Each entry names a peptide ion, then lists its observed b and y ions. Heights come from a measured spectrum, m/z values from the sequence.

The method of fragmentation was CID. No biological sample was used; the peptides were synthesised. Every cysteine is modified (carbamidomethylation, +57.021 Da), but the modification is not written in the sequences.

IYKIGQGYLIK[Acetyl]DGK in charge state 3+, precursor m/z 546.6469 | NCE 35
204.1343 <0.12> y2
245.1370 <0.02> y4(2+)
259.6705 <0.01> b4(2+)
277.1547 <0.15> b2
301.6790 <0.11> y5(2+)
319.1612 <0.17> y3
352.2105 <0.02> b6(2+)
358.2211 <0.15> y6(2+)
380.7213 <0.03> b7(2+)
405.2496 <0.06> b3
439.7527 <0.09> y7(2+)
462.2529 <0.22> b8(2+)
468.2635 <0.05> y8(2+)
489.2668 <0.42> y4
518.3337 <0.30> b4
518.7949 <0.19> b9(2+)
532.2928 <0.06> y9(2+)
560.8035 <0.01> y10(2+)
575.3552 <0.11> b5
602.3508 <0.63> y5
617.3455 <0.19> y11(2+)
660.3897 <0.09> b11(2+)
681.3930 <0.81> y12(2+)
703.4138 <0.07> b6
715.4349 <0.48> y6
717.9032 <0.19> b12(2+)
746.4139 <0.05> b13(2+)
760.4352 <0.08> b7
762.9247 <1.00> y13(2+)
878.4982 <0.02> y7
923.4985 <0.20> b8
935.5197 <0.04> y8
1036.5826 <0.08> b9

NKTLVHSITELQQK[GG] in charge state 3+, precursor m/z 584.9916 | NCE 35
243.1452 <0.21> b2
259.1401 <0.02> y3(2+)
261.1557 <0.91> y1
315.6821 <0.11> y4(2+)
344.1928 <0.09> b3
347.2057 <0.34> b6(2+)
389.2143 <0.47> y2
390.7218 <0.23> b7(2+)
430.7272 <0.09> y6(2+)
447.2638 <0.43> b8(2+)
457.2769 <0.06> b4
487.2693 <0.04> y7(2+)
497.7876 <0.17> b9(2+)
517.2729 <0.19> y3
530.7853 <0.11> y8(2+)
556.3453 <0.30> b5
562.3090 <0.51> b10(2+)
599.3148 <0.13> y9(2+)
618.8510 <0.72> b11(2+)
630.3569 <0.23> y4
648.8489 <0.11> y10(2+)
682.8802 <0.83> b12(2+)
693.4042 <0.17> b6
705.3910 <0.13> y11(2+)
746.9095 <1.00> b13(2+)
755.9149 <0.68> y12(2+)
759.3995 <0.17> y5
780.4363 <0.06> b7
819.9623 <0.17> y13(2+)
860.4472 <0.55> y6
893.5203 <0.09> b8
973.5313 <0.11> y7
994.5680 <0.09> b9
1060.5634 <0.17> y8
1123.6106 <0.06> b10
1236.6947 <0.04> b11

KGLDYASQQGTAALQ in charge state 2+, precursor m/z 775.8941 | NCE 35
260.1605 <0.18> y2
331.1976 <0.10> y3
402.2347 <0.03> y4
414.2347 <0.07> b4
503.2824 <0.05> y5
524.7565 <0.02> b10(2+)
560.3038 <0.06> y6
575.2804 <0.02> b11(2+)
577.2980 <0.11> b5
610.7990 <0.09> b12(2+)
646.3175 <0.84> b13(2+)
648.3351 <0.20> b6
688.3624 <0.34> y7
702.8595 <1.00> b14(2+)
735.3672 <0.10> b7
816.4210 <0.02> y8
863.4258 <0.16> b8
903.4531 <0.20> y9
974.4902 <0.08> y10
991.4843 <0.20> b9
1048.5059 <0.14> b10
1137.5535 <0.06> y11
1149.5535 <0.21> b11
1220.5906 <0.44> b12
1252.5804 <0.02> y12
1291.6277 <0.64> b13
1404.7118 <0.44> b14

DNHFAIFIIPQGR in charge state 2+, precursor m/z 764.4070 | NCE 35
360.1990 <0.03> y3
367.1360 <0.14> b3
423.2007 <0.02> b7(2+)
457.2518 <1.00> y4
514.2045 <0.18> b4
570.3358 <0.46> y5
581.3426 <0.01> y10(2+)
584.8111 <0.02> b10(2+)
585.2416 <0.29> b5
649.8720 <0.35> y11(2+)
683.4199 <0.34> y6
698.3256 <0.53> b6
706.8935 <0.22> y12(2+)
830.4883 <0.88> y7
845.3940 <0.25> b7
943.5724 <0.37> y8
958.4781 <0.39> b8
1014.6095 <0.59> y9
1071.5621 <0.58> b9
1161.6779 <0.24> y10

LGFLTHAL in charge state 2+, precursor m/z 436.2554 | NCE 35
132.1019 <0.06> y1
171.1128 <0.29> b2
203.1390 <0.08> y2
221.1264 <0.02> y4(2+)
318.1812 <0.62> b3
335.1896 <0.05> b6(2+)
340.1979 <0.52> y3
351.2027 <1.00> y6(2+)
370.7081 <0.30> b7(2+)
379.7134 <0.31> y7(2+)
441.2456 <0.25> y4
532.3130 <0.10> b5
554.3297 <0.97> y5
669.3719 <0.12> b6
701.3981 <0.96> y6
740.4090 <0.21> b7
758.4196 <0.66> y7

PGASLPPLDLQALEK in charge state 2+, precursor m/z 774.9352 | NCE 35
226.1186 <0.01> b3
313.1506 <0.02> b4
408.7267 <0.03> y7(2+)
426.2347 <0.16> b5
562.3215 <0.06> y10(2+)
701.4192 <0.05> y6
816.4462 <0.01> y7
848.4512 <0.04> b9
1026.5830 <0.05> y9
1123.6357 <1.00> y10
1236.7198 <0.02> y11
1323.7518 <0.01> y12

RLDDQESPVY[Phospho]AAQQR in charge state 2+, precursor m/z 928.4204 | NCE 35
270.1924 <0.01> b2
303.1775 <0.02> y2
385.2194 <0.33> b3
431.2361 <0.06> y3
500.2463 <1.00> b4
502.2732 <0.07> y4
573.3104 <0.13> y5
614.7715 <0.01> y10(2+)
628.3049 <0.10> b5
642.2688 <0.02> b10(2+)
713.3060 <0.02> b12(2+)
736.3143 <0.03> y12(2+)
757.3475 <0.58> b6
777.3352 <0.04> b13(2+)
793.8278 <0.03> y13(2+)
816.3400 <0.15> y6
841.3645 <0.02> b14(2+)
844.3795 <0.30> b7
850.3698 <0.02> y14(2+)
915.4084 <0.04> y7
1012.4612 <0.49> y8
1040.5007 <0.12> b9
1099.4932 <0.54> y9
1228.5358 <0.04> y10
1283.5304 <0.12> b10
1354.5675 <0.09> b11
1356.5944 <0.08> y11
1425.6046 <0.09> b12
1471.6213 <0.36> y12
1553.6632 <0.08> b13
1586.6483 <0.10> y13
1681.7218 <0.06> b14
1699.7323 <0.02> y14

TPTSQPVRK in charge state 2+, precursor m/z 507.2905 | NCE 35
199.1077 <0.12> b2
300.1554 <0.04> b3
303.2139 <0.10> y2
357.7165 <0.04> y6(2+)
387.1874 <0.06> b4
402.2823 <0.01> y3
408.2403 <0.48> y7(2+)
434.2378 <0.22> b8(2+)
456.7667 <0.70> y8(2+)
499.3351 <1.00> y4
515.2460 <0.07> b5
627.3937 <0.24> y5
711.3672 <0.04> b7
714.4257 <0.33> y6
815.4734 <0.27> y7
867.4683 <0.06> b8

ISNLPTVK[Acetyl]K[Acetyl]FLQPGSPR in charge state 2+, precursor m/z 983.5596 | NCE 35
315.1663 <0.03> b3
359.2037 <0.05> y3
416.2252 <0.03> y4
428.2504 <0.06> b4
513.2780 <1.00> y5
533.3188 <0.01> b9(2+)
536.3009 <0.02> y9(2+)
606.8530 <0.03> b10(2+)
621.3537 <0.03> y10(2+)
626.3508 <0.05> b6
641.3365 <0.30> y6
663.3950 <0.05> b11(2+)
721.4117 <0.04> y12(2+)
725.4192 <0.05> b7
727.4243 <0.05> b12(2+)
754.4206 <0.09> y7
769.9381 <0.39> y13(2+)
804.4614 <0.02> b14(2+)
826.4802 <0.09> y14(2+)
847.9774 <0.22> b15(2+)
883.5016 <0.14> y15(2+)
895.5247 <0.07> b8
896.5038 <0.11> b16(2+)
901.4890 <0.14> y8
927.0176 <0.13> y16(2+)
1065.6302 <0.08> b9
1071.5946 <0.16> y9
1212.6987 <0.11> b10
1241.7001 <0.18> y10
1325.7827 <0.19> b11
1340.7686 <0.13> y11
1441.8162 <0.04> y12
1453.8413 <0.59> b12
1538.8689 <0.51> y13
1607.9155 <0.01> b14
1694.9476 <0.13> b15
1792.0004 <0.02> b16

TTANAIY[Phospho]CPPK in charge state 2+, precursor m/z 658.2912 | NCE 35
203.1026 <0.03> b2
244.1656 <0.04> y2
341.2183 <0.28> y3
372.6429 <0.07> y5(2+)
388.1827 <0.12> b4
429.1850 <0.04> y6(2+)
459.2198 <0.18> b5
464.7036 <0.08> y7(2+)
501.2490 <0.17> y4
521.7250 <0.09> y8(2+)
557.2436 <0.56> y9(2+)
572.3038 <0.24> b6
607.7674 <0.06> y10(2+)
744.2786 <1.00> y5
815.3335 <0.08> b7
857.3627 <0.85> y6
928.3998 <0.53> y7
975.3641 <0.14> b8
1042.4427 <0.28> y8
1072.4169 <0.02> b9
1113.4799 <0.19> y9
1169.4697 <0.10> b10

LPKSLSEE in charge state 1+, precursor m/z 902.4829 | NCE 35
339.2391 <0.11> b3
364.1351 <0.02> y3
426.2711 <0.08> b4
477.2191 <0.02> y4
539.3552 <0.29> b5
564.2512 <0.03> y5
626.3872 <0.27> b6
692.3461 <0.77> y6
755.4298 <1.00> b7
789.3989 <0.24> y7